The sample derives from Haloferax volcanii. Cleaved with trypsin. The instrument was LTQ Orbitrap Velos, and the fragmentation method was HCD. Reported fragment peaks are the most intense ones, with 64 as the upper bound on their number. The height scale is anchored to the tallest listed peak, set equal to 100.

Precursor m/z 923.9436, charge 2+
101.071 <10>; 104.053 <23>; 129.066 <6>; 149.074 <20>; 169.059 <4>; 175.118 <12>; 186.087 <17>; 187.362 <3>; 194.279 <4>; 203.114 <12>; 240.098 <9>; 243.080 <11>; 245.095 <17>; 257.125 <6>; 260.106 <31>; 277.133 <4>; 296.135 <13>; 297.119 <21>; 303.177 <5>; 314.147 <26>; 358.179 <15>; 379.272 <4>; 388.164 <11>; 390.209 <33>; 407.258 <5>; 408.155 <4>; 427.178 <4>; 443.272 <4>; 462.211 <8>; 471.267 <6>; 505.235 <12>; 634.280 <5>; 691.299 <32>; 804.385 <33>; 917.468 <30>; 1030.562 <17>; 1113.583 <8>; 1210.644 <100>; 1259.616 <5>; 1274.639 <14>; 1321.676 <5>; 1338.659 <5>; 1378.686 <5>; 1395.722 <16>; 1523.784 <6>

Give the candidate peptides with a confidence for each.
MQQGQPM[Oxidation]IILGEDSQR (99%)

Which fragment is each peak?
imm(Q) (101.071); imm(M) (104.053); y1 (175.118); int(QG) (186.087); b2-NH3 (243.080); int(PM[Oxidation]) (245.095); int(QQ) (257.125); b2 (260.106); y2 (303.177); int(QQG) (314.147); int(PM[Oxidation]I) (358.179); b3 (388.164); y3 (390.209); b4-H2O (427.178); y4 (505.235); y5 (634.280); y6 (691.299); y7 (804.385); y8 (917.468); y10-CH4SO (1113.583); y11-CH4SO (1210.644); y11 (1274.639); y13-CH4SO (1395.722); y14-CH4SO (1523.784)

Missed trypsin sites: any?
None present.

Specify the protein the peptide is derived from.
Thermosome subunit 1 (cct1, O30561), residues 5 to 20.

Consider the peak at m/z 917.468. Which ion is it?
mz=917.468; ion=y8; description=the last 8 residues (ILGEDSQR), charge 1+

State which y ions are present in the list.
y1, y2, y3, y4, y5, y6, y7, y8 and y11.